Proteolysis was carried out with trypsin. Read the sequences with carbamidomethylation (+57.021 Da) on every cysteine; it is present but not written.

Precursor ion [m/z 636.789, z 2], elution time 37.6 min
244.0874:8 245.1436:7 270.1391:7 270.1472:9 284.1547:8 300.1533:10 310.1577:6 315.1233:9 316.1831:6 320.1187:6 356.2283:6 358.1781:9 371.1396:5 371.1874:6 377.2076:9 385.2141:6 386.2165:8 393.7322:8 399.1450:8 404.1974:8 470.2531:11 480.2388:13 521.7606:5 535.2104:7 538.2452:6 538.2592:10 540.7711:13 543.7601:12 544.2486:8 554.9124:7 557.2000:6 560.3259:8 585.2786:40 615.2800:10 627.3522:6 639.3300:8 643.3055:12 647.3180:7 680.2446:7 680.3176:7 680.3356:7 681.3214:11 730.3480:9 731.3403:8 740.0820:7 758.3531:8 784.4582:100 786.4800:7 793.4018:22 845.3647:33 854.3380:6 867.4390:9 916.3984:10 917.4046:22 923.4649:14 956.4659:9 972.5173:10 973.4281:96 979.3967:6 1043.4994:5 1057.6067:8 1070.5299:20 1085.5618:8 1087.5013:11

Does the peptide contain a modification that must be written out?
The answer is no.

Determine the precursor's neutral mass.
Multiplying (m/z − 1.00728) by 2 gives a neutral mass of 1271.563 Da.

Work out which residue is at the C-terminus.
Lysine, i.e. K.

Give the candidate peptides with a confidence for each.
DAIGADSYADFK
Posterior probability: 0.99

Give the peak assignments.
y4+ 480.2388 | y5+ 643.3055 | y6+ 730.3480 | y7+ 845.3647 | y8+ 916.3984 | y9+ 973.4281 | y10++ 543.7601 | b3+ 300.1533 | b10+ 979.3967